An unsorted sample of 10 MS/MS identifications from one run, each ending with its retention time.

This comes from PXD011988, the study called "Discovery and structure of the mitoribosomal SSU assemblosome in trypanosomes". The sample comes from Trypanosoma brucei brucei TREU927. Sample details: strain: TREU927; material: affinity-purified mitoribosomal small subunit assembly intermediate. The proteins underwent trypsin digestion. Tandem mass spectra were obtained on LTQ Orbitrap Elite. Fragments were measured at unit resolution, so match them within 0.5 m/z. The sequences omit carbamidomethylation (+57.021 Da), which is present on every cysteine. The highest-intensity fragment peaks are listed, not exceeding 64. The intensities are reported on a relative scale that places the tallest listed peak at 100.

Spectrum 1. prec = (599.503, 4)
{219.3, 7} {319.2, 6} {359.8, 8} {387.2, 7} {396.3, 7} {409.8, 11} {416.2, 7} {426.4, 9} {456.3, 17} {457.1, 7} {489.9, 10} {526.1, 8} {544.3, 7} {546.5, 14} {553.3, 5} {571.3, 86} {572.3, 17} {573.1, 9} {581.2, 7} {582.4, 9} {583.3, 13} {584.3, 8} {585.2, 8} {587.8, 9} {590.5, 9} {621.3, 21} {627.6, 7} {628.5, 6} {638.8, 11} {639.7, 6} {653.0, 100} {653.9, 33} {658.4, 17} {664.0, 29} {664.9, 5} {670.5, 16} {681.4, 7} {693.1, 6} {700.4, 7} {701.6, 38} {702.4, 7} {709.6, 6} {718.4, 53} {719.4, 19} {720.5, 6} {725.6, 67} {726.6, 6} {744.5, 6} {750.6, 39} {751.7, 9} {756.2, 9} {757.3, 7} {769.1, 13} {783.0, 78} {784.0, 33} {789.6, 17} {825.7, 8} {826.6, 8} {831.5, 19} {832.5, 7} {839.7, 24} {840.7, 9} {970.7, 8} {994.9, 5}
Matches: {"DRDMYHCYYPYLFDHGDK": 0.99}
Matched peaks:
{219.3, 7} [?] {319.2, 6} [y3] {359.8, 8} [y6(2+)] {387.2, 7} [b3] {396.3, 7} [?] {409.8, 11} [b6(2+)] {416.2, 7} [y7(2+)] {426.4, 9} [?] {456.3, 17} [y4] {457.1, 7} [?] {489.9, 10} [b7(2+)] {526.1, 8} [?] {544.3, 7} [?] {546.5, 14} [y9(2+)] {553.3, 5} [y5-H2O] {571.3, 86} [y5] {572.3, 17} [y5 iso1] {573.1, 9} [?] {581.2, 7} [?] {582.4, 9} [?] {583.3, 13} [?] {584.3, 8} [?] {585.2, 8} [?] {587.8, 9} [?] {590.5, 9} [?] {621.3, 21} [?] {627.6, 7} [?] {628.5, 6} [?] {638.8, 11} [?] {639.7, 6} [?] {653.0, 100} [b9(2+)] {653.9, 33} [?] {658.4, 17} [?] {664.0, 29} [?] {664.9, 5} [?] {670.5, 16} [y15(3+)] {681.4, 7} [b5] {693.1, 6} [?] {700.4, 7} [?] {701.6, 38} [b10(2+)] {702.4, 7} [?] {709.6, 6} [y11(2+)] {718.4, 53} [y6] {719.4, 19} [y6 iso1] {720.5, 6} [?] {725.6, 67} [?] {726.6, 6} [?] {744.5, 6} [?] {750.6, 39} [b17(3+)] {751.7, 9} [?] {756.2, 9} [?] {757.3, 7} [?] {769.1, 13} [?] {783.0, 78} [b11(2+)] {784.0, 33} [?] {789.6, 17} [y12(2+)] {825.7, 8} [?] {826.6, 8} [?] {831.5, 19} [y7] {832.5, 7} [y7 iso1] {839.7, 24} [b12(2+)] {840.7, 9} [?] {970.7, 8} [b14(2+)] {994.9, 5} [?]
Recorded at 38.5 min

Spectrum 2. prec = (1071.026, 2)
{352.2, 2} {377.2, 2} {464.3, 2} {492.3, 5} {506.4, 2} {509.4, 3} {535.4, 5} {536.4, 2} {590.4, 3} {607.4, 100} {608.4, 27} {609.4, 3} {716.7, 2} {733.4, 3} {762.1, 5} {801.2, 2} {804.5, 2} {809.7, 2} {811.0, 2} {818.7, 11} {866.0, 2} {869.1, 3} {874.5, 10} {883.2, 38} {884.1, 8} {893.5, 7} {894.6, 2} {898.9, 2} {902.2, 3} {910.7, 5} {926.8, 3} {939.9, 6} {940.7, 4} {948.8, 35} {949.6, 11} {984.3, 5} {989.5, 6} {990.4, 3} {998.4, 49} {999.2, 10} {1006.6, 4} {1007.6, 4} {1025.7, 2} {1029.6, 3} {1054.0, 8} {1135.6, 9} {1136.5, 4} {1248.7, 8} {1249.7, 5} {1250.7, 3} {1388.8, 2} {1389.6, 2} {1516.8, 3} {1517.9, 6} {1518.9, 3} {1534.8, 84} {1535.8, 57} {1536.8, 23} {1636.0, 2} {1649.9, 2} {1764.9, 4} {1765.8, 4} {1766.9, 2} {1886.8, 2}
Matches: {"VRHVDPSTNEICNIEMVK": 0.99}
Matched peaks:
{352.2, 2} [?] {377.2, 2} [y3] {464.3, 2} [a4] {492.3, 5} [b4] {506.4, 2} [y4] {509.4, 3} [?] {535.4, 5} [?] {536.4, 2} [?] {590.4, 3} [b5-NH3] {607.4, 100} [b5] {608.4, 27} [b5 iso1] {609.4, 3} [?] {716.7, 2} [?] {733.4, 3} [y6] {762.1, 5} [?] {801.2, 2} [?] {804.5, 2} [?] {809.7, 2} [?] {811.0, 2} [?] {818.7, 11} [b14(2+)] {866.0, 2} [y15-H2O(2+)] {869.1, 3} [?] {874.5, 10} [b8-H2O] {883.2, 38} [b15(2+)] {884.1, 8} [?] {893.5, 7} [y7] {894.6, 2} [y7 iso1] {898.9, 2} [?] {902.2, 3} [?] {910.7, 5} [?] {926.8, 3} [?] {939.9, 6} [?] {940.7, 4} [?] {948.8, 35} [b16(2+)] {949.6, 11} [?] {984.3, 5} [?] {989.5, 6} [?] {990.4, 3} [?] {998.4, 49} [b17(2+)] {999.2, 10} [?] {1006.6, 4} [?] {1007.6, 4} [?] {1025.7, 2} [?] {1029.6, 3} [?] {1054.0, 8} [?] {1135.6, 9} [y9 or b10] {1136.5, 4} [?] {1248.7, 8} [b11] {1249.7, 5} [?] {1250.7, 3} [?] {1388.8, 2} [?] {1389.6, 2} [?] {1516.8, 3} [y13-H2O] {1517.9, 6} [?] {1518.9, 3} [?] {1534.8, 84} [y13] {1535.8, 57} [y13 iso1] {1536.8, 23} [?] {1636.0, 2} [b14] {1649.9, 2} [y14] {1764.9, 4} [b15] {1765.8, 4} [b15 iso1] {1766.9, 2} [?] {1886.8, 2} [?]
Recorded at 25.6 min

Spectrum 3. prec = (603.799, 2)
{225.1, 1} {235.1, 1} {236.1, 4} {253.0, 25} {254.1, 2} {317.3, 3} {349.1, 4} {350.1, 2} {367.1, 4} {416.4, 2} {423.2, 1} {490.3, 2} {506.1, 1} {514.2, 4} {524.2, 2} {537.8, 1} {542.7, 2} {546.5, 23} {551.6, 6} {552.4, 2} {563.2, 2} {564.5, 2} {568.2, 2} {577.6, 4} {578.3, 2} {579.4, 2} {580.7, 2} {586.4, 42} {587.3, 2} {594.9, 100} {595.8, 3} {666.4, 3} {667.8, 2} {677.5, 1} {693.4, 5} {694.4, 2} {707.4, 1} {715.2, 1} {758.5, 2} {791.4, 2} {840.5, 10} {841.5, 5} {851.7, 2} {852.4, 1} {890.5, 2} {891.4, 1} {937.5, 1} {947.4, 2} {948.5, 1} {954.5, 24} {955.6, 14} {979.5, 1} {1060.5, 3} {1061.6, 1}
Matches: {"DHNFNYVGIK": 0.99}
Matched peaks:
{225.1, 1} [?] {235.1, 1} [?] {236.1, 4} [b2-NH3] {253.0, 25} [b2] {254.1, 2} [?] {317.3, 3} [y3] {349.1, 4} [b3-H2O] {350.1, 2} [?] {367.1, 4} [b3] {416.4, 2} [?] {423.2, 1} [?] {490.3, 2} [?] {506.1, 1} [?] {514.2, 4} [b4] {524.2, 2} [?] {537.8, 1} [?] {542.7, 2} [?] {546.5, 23} [y9(2+)] {551.6, 6} [?] {552.4, 2} [?] {563.2, 2} [?] {564.5, 2} [?] {568.2, 2} [?] {577.6, 4} [?] {578.3, 2} [?] {579.4, 2} [y5] {580.7, 2} [?] {586.4, 42} [?] {587.3, 2} [?] {594.9, 100} [p-H2O(2+)] {595.8, 3} [?] {666.4, 3} [?] {667.8, 2} [?] {677.5, 1} [?] {693.4, 5} [y6] {694.4, 2} [y6 iso1] {707.4, 1} [?] {715.2, 1} [?] {758.5, 2} [?] {791.4, 2} [b6] {840.5, 10} [y7] {841.5, 5} [y7 iso1] {851.7, 2} [?] {852.4, 1} [?] {890.5, 2} [?] {891.4, 1} [?] {937.5, 1} [?] {947.4, 2} [?] {948.5, 1} [?] {954.5, 24} [y8] {955.6, 14} [y8 iso1] {979.5, 1} [?] {1060.5, 3} [b9] {1061.6, 1} [b9 iso1]
Recorded at 21.3 min

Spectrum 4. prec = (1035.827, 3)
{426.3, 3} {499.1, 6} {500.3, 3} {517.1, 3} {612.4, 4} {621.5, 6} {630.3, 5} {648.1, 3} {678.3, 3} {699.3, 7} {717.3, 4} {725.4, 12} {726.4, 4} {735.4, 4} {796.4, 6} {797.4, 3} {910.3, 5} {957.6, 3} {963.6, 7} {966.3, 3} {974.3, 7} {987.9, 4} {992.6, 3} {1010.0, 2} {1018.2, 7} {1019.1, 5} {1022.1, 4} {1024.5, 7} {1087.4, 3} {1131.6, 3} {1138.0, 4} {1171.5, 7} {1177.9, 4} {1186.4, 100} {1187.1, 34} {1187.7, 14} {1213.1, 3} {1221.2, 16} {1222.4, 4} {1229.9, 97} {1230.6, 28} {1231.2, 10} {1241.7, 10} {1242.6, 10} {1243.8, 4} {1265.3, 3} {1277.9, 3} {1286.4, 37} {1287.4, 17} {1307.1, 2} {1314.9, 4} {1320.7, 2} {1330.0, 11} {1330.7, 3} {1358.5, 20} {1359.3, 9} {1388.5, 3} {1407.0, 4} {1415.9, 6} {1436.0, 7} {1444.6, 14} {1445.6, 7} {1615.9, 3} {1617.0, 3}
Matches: {"SMGDGSLSPTIIQSTFELPSNFAPSDNHR": 0.99}
Matched peaks:
{426.3, 3} [y3] {499.1, 6} [?] {500.3, 3} [?] {517.1, 3} [?] {612.4, 4} [?] {621.5, 6} [?] {630.3, 5} [b7-H2O] {648.1, 3} [?] {678.3, 3} [?] {699.3, 7} [?] {717.3, 4} [b8-H2O] {725.4, 12} [y6] {726.4, 4} [y6 iso1] {735.4, 4} [b8] {796.4, 6} [y7] {797.4, 3} [y7 iso1] {910.3, 5} [?] {957.6, 3} [?] {963.6, 7} [?] {966.3, 3} [?] {974.3, 7} [?] {987.9, 4} [?] {992.6, 3} [?] {1010.0, 2} [?] {1018.2, 7} [?] {1019.1, 5} [?] {1022.1, 4} [?] {1024.5, 7} [?] {1087.4, 3} [?] {1131.6, 3} [?] {1138.0, 4} [?] {1171.5, 7} [?] {1177.9, 4} [?] {1186.4, 100} [y21(2+)] {1187.1, 34} [?] {1187.7, 14} [?] {1213.1, 3} [?] {1221.2, 16} [?] {1222.4, 4} [?] {1229.9, 97} [y22(2+)] {1230.6, 28} [b24-H2O(2+)] {1231.2, 10} [?] {1241.7, 10} [y11] {1242.6, 10} [?] {1243.8, 4} [?] {1265.3, 3} [?] {1277.9, 3} [?] {1286.4, 37} [y23(2+)] {1287.4, 17} [?] {1307.1, 2} [?] {1314.9, 4} [?] {1320.7, 2} [?] {1330.0, 11} [y24(2+)] {1330.7, 3} [?] {1358.5, 20} [y25(2+)] {1359.3, 9} [?] {1388.5, 3} [?] {1407.0, 4} [?] {1415.9, 6} [y26(2+)] {1436.0, 7} [?] {1444.6, 14} [y27(2+)] {1445.6, 7} [?] {1615.9, 3} [?] {1617.0, 3} [?]
Recorded at 68.2 min

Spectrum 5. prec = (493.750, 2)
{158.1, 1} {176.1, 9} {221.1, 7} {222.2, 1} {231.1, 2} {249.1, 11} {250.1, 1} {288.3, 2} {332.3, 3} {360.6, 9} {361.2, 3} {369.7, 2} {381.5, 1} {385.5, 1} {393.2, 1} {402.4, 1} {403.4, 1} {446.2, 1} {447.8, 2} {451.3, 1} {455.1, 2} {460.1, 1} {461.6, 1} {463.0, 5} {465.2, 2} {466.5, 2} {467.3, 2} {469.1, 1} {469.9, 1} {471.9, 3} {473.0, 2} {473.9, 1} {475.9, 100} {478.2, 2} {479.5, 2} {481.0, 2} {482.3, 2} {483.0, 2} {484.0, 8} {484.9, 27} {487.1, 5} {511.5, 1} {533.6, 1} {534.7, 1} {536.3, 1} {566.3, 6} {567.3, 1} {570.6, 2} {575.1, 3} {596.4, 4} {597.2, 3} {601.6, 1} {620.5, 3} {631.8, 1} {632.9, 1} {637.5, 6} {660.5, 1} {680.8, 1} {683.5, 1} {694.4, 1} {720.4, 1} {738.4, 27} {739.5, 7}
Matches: {"FTTADYLR": 0.99}
Matched peaks:
{158.1, 1} [?] {176.1, 9} [?] {221.1, 7} [a2] {222.2, 1} [?] {231.1, 2} [?] {249.1, 11} [b2] {250.1, 1} [?] {288.3, 2} [?] {332.3, 3} [b3-H2O] {360.6, 9} [y6-H2O(2+)] {361.2, 3} [?] {369.7, 2} [?] {381.5, 1} [?] {385.5, 1} [?] {393.2, 1} [?] {402.4, 1} [?] {403.4, 1} [?] {446.2, 1} [?] {447.8, 2} [?] {451.3, 1} [?] {455.1, 2} [?] {460.1, 1} [?] {461.6, 1} [?] {463.0, 5} [?] {465.2, 2} [?] {466.5, 2} [?] {467.3, 2} [?] {469.1, 1} [?] {469.9, 1} [?] {471.9, 3} [?] {473.0, 2} [?] {473.9, 1} [?] {475.9, 100} [?] {478.2, 2} [?] {479.5, 2} [?] {481.0, 2} [?] {482.3, 2} [?] {483.0, 2} [?] {484.0, 8} [?] {484.9, 27} [p-H2O(2+)] {487.1, 5} [?] {511.5, 1} [?] {533.6, 1} [?] {534.7, 1} [?] {536.3, 1} [?] {566.3, 6} [y4] {567.3, 1} [y4 iso1] {570.6, 2} [?] {575.1, 3} [?] {596.4, 4} [?] {597.2, 3} [?] {601.6, 1} [?] {620.5, 3} [?] {631.8, 1} [?] {632.9, 1} [?] {637.5, 6} [y5] {660.5, 1} [?] {680.8, 1} [?] {683.5, 1} [?] {694.4, 1} [?] {720.4, 1} [?] {738.4, 27} [y6] {739.5, 7} [y6 iso1]
Recorded at 26.5 min

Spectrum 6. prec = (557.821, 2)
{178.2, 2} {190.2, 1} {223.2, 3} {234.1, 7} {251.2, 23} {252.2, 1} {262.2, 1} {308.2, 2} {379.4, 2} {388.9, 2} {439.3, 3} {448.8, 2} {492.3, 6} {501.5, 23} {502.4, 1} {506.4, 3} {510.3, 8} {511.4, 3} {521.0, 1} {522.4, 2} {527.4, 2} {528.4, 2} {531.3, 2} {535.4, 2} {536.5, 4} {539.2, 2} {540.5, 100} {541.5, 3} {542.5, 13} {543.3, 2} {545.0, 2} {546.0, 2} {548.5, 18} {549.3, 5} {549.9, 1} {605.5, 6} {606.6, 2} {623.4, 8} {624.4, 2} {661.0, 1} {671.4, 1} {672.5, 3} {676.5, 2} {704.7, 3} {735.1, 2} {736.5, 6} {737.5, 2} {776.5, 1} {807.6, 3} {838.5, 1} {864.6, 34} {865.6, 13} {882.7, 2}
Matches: {"LHGALLATYR": 0.99}
Matched peaks:
{178.2, 2} [?] {190.2, 1} [?] {223.2, 3} [a2] {234.1, 7} [?] {251.2, 23} [b2] {252.2, 1} [?] {262.2, 1} [?] {308.2, 2} [b3] {379.4, 2} [b4] {388.9, 2} [?] {439.3, 3} [y3] {448.8, 2} [?] {492.3, 6} [?] {501.5, 23} [y9(2+)] {502.4, 1} [?] {506.4, 3} [?] {510.3, 8} [y4] {511.4, 3} [y4 iso1] {521.0, 1} [?] {522.4, 2} [?] {527.4, 2} [?] {528.4, 2} [?] {531.3, 2} [?] {535.4, 2} [?] {536.5, 4} [?] {539.2, 2} [?] {540.5, 100} [?] {541.5, 3} [?] {542.5, 13} [?] {543.3, 2} [?] {545.0, 2} [?] {546.0, 2} [?] {548.5, 18} [?] {549.3, 5} [?] {549.9, 1} [?] {605.5, 6} [?] {606.6, 2} [?] {623.4, 8} [y5] {624.4, 2} [y5 iso1] {661.0, 1} [?] {671.4, 1} [?] {672.5, 3} [?] {676.5, 2} [?] {704.7, 3} [?] {735.1, 2} [?] {736.5, 6} [y6] {737.5, 2} [y6 iso1] {776.5, 1} [?] {807.6, 3} [y7] {838.5, 1} [?] {864.6, 34} [y8] {865.6, 13} [y8 iso1] {882.7, 2} [?]
Recorded at 16.5 min

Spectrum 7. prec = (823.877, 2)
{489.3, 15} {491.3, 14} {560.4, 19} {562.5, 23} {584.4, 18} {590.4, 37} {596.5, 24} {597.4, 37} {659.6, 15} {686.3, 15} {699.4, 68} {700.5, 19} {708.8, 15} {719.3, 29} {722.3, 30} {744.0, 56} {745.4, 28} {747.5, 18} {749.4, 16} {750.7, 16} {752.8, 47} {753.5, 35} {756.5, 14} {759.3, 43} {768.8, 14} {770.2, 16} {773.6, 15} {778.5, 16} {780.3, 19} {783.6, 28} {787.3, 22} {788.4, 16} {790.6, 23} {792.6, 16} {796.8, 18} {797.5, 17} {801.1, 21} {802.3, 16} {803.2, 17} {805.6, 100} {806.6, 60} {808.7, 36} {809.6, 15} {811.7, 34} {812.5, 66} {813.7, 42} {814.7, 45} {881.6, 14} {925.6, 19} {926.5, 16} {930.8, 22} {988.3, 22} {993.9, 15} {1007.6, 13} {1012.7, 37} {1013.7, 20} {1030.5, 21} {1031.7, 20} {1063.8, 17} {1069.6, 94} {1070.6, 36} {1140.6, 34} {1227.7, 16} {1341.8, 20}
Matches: {"AAYGGSAGSLLDDYMR": 0.99}
Matched peaks:
{489.3, 15} [b6-H2O] {491.3, 14} [?] {560.4, 19} [?] {562.5, 23} [?] {584.4, 18} [y4] {590.4, 37} [?] {596.5, 24} [?] {597.4, 37} [?] {659.6, 15} [?] {686.3, 15} [?] {699.4, 68} [y5] {700.5, 19} [y5 iso1] {708.8, 15} [?] {719.3, 29} [?] {722.3, 30} [b9] {744.0, 56} [?] {745.4, 28} [?] {747.5, 18} [?] {749.4, 16} [?] {750.7, 16} [?] {752.8, 47} [y14(2+)] {753.5, 35} [?] {756.5, 14} [?] {759.3, 43} [?] {768.8, 14} [?] {770.2, 16} [?] {773.6, 15} [?] {778.5, 16} [?] {780.3, 19} [?] {783.6, 28} [?] {787.3, 22} [?] {788.4, 16} [?] {790.6, 23} [?] {792.6, 16} [?] {796.8, 18} [?] {797.5, 17} [?] {801.1, 21} [?] {802.3, 16} [?] {803.2, 17} [?] {805.6, 100} [?] {806.6, 60} [?] {808.7, 36} [?] {809.6, 15} [?] {811.7, 34} [?] {812.5, 66} [y6] {813.7, 42} [y6 iso1] {814.7, 45} [p-H2O(2+)] {881.6, 14} [?] {925.6, 19} [y7] {926.5, 16} [?] {930.8, 22} [?] {988.3, 22} [?] {993.9, 15} [?] {1007.6, 13} [?] {1012.7, 37} [y8] {1013.7, 20} [y8 iso1] {1030.5, 21} [?] {1031.7, 20} [?] {1063.8, 17} [?] {1069.6, 94} [y9] {1070.6, 36} [y9 iso1] {1140.6, 34} [y10] {1227.7, 16} [y11] {1341.8, 20} [y13 or b14]
Recorded at 50.7 min

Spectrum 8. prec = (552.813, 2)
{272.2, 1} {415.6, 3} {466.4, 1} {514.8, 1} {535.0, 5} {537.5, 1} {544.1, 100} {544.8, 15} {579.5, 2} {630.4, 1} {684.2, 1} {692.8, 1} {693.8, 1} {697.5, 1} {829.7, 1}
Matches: {"QFHLLGYVK": 0.98}
Matched peaks:
{272.2, 1} [?] {415.6, 3} [y7(2+)] {466.4, 1} [?] {514.8, 1} [?] {535.0, 5} [?] {537.5, 1} [?] {544.1, 100} [p-H2O(2+)] {544.8, 15} [?] {579.5, 2} [?] {630.4, 1} [?] {684.2, 1} [?] {692.8, 1} [?] {693.8, 1} [?] {697.5, 1} [?] {829.7, 1} [?]
Recorded at 30.1 min

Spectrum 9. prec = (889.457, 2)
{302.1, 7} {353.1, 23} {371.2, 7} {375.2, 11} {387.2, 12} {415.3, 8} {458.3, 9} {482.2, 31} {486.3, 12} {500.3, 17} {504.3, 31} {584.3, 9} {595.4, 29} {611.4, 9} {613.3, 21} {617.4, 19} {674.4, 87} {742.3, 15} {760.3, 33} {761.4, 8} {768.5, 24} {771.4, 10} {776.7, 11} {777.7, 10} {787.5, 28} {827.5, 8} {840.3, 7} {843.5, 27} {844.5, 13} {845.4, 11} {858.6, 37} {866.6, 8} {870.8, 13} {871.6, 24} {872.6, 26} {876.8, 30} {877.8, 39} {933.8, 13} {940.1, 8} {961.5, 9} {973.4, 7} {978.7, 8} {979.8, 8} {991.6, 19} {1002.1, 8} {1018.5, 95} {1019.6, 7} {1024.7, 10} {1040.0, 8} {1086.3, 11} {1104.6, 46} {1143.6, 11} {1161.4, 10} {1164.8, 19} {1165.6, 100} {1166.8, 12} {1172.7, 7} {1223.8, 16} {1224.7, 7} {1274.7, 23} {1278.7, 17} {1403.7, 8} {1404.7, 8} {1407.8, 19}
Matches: {"ELQELFCALGLELDK": 0.99}
Matched peaks:
{302.1, 7} [?] {353.1, 23} [?] {371.2, 7} [b3] {375.2, 11} [y3] {387.2, 12} [?] {415.3, 8} [?] {458.3, 9} [?] {482.2, 31} [b4-H2O] {486.3, 12} [y4-H2O] {500.3, 17} [b4] {504.3, 31} [y4] {584.3, 9} [?] {595.4, 29} [b5-H2O] {611.4, 9} [?] {613.3, 21} [b5] {617.4, 19} [y5] {674.4, 87} [y6] {742.3, 15} [b6-H2O] {760.3, 33} [b6] {761.4, 8} [b6 iso1] {768.5, 24} [y13(2+)] {771.4, 10} [?] {776.7, 11} [?] {777.7, 10} [?] {787.5, 28} [y7] {827.5, 8} [?] {840.3, 7} [?] {843.5, 27} [?] {844.5, 13} [?] {845.4, 11} [?] {858.6, 37} [y8] {866.6, 8} [?] {870.8, 13} [?] {871.6, 24} [?] {872.6, 26} [?] {876.8, 30} [?] {877.8, 39} [?] {933.8, 13} [?] {940.1, 8} [?] {961.5, 9} [?] {973.4, 7} [b8-H2O] {978.7, 8} [?] {979.8, 8} [?] {991.6, 19} [b8] {1002.1, 8} [?] {1018.5, 95} [y9] {1019.6, 7} [y9 iso1] {1024.7, 10} [?] {1040.0, 8} [?] {1086.3, 11} [?] {1104.6, 46} [b9] {1143.6, 11} [b10-H2O] {1161.4, 10} [?] {1164.8, 19} [?] {1165.6, 100} [y10] {1166.8, 12} [y10 iso1] {1172.7, 7} [?] {1223.8, 16} [?] {1224.7, 7} [?] {1274.7, 23} [b11] {1278.7, 17} [y11] {1403.7, 8} [b12] {1404.7, 8} [b12 iso1] {1407.8, 19} [y12]
Recorded at 83.3 min

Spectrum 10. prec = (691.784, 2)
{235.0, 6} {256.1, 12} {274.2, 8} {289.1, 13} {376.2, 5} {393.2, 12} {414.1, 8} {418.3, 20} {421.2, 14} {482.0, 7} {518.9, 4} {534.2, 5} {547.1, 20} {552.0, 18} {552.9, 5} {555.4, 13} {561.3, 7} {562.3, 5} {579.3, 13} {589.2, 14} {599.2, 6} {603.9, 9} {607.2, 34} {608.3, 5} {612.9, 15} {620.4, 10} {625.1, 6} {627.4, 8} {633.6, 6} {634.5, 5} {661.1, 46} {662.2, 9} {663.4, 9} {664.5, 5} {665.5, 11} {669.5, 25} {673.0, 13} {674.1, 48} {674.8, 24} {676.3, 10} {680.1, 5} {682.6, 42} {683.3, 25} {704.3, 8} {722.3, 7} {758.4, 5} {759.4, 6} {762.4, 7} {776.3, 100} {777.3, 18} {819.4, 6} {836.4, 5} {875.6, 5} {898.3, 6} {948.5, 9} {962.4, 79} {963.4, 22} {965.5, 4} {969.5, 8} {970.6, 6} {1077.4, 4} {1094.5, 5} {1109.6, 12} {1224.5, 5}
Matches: {"GTDFWDNEENR": 0.99}
Matched peaks:
{235.0, 6} [?] {256.1, 12} [b3-H2O] {274.2, 8} [b3] {289.1, 13} [y2] {376.2, 5} [?] {393.2, 12} [a4] {414.1, 8} [?] {418.3, 20} [y3] {421.2, 14} [b4] {482.0, 7} [?] {518.9, 4} [?] {534.2, 5} [?] {547.1, 20} [y4] {552.0, 18} [?] {552.9, 5} [?] {555.4, 13} [y8(2+)] {561.3, 7} [?] {562.3, 5} [?] {579.3, 13} [a5] {589.2, 14} [b5-H2O] {599.2, 6} [?] {603.9, 9} [y9-H2O(2+)] {607.2, 34} [b5] {608.3, 5} [b5 iso1] {612.9, 15} [y9(2+)] {620.4, 10} [?] {625.1, 6} [?] {627.4, 8} [?] {633.6, 6} [?] {634.5, 5} [?] {661.1, 46} [y5] {662.2, 9} [y5 iso1] {663.4, 9} [y10(2+)] {664.5, 5} [?] {665.5, 11} [?] {669.5, 25} [?] {673.0, 13} [?] {674.1, 48} [?] {674.8, 24} [?] {676.3, 10} [?] {680.1, 5} [?] {682.6, 42} [p-H2O(2+)] {683.3, 25} [?] {704.3, 8} [b6-H2O] {722.3, 7} [b6] {758.4, 5} [y6-H2O] {759.4, 6} [y6-NH3] {762.4, 7} [?] {776.3, 100} [y6] {777.3, 18} [y6 iso1] {819.4, 6} [b7-NH3] {836.4, 5} [b7] {875.6, 5} [?] {898.3, 6} [?] {948.5, 9} [?] {962.4, 79} [y7] {963.4, 22} [y7 iso1] {965.5, 4} [b8] {969.5, 8} [?] {970.6, 6} [?] {1077.4, 4} [b9-NH3] {1094.5, 5} [b9] {1109.6, 12} [y8] {1224.5, 5} [y9]
Recorded at 29.2 min